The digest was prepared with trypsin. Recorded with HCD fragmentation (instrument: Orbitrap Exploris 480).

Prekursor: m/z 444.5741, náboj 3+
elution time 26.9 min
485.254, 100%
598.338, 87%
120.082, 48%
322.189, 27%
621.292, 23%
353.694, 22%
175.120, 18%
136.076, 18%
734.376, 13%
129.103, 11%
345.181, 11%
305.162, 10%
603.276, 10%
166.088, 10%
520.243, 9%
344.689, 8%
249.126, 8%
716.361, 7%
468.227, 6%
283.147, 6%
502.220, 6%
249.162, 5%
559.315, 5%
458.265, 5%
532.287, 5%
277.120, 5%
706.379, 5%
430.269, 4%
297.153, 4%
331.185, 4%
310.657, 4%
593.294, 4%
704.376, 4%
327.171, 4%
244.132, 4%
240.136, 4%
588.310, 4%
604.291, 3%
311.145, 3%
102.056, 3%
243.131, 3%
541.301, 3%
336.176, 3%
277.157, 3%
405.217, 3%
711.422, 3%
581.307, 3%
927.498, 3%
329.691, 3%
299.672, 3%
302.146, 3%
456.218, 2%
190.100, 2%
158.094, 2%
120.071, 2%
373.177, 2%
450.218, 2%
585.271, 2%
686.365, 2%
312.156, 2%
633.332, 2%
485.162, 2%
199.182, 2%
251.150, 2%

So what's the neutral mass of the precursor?
Computed: 1330.700 Da. Method: (m/z − 1.00728) × 3.

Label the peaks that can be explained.
175.120 [y1 +R], 322.189 [y2 +F], 485.254 [y3 +Y], 243.131 [y3 2+], 598.338 [y4 +L], 299.672 [y4 2+], 711.422 [y5 +I], 927.498 [y7 +DT], 277.120 [b2 +FE], 405.217 [b3 +K], 520.243 [b4 +D], 621.292 [b5 +T], 734.376 [b6 +I], 158.094 [y1-NH3], 305.162 [y2-NH3], 468.227 [y3-NH3], 581.307 [y4-NH3], 603.276 [b5-H2O], 302.146 [b5-H2O 2+], 716.361 [b6-H2O], 249.126 [a2], 593.294 [a5], 706.379 [a6], 244.132 [int KD], 249.162 [int LY-CO], 277.157 [int LY], 345.181 [int KDT], 458.265 [int KDTI], 102.056 [imm. E], 120.082 [imm. F], 136.076 [imm. Y]

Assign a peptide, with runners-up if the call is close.
FEKDTILYFR (confidence 99%)

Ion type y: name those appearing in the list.
y1, y2, y3, y4, y5 and y7.

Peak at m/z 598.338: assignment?
The peak at m/z 598.338 is the ion y4, which here means the last 4 residues (LYFR), charge 1+.

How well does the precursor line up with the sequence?
Calculated m/z: 444.5713; error: +6.2 ppm.

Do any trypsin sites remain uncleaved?
missed=1; after K3.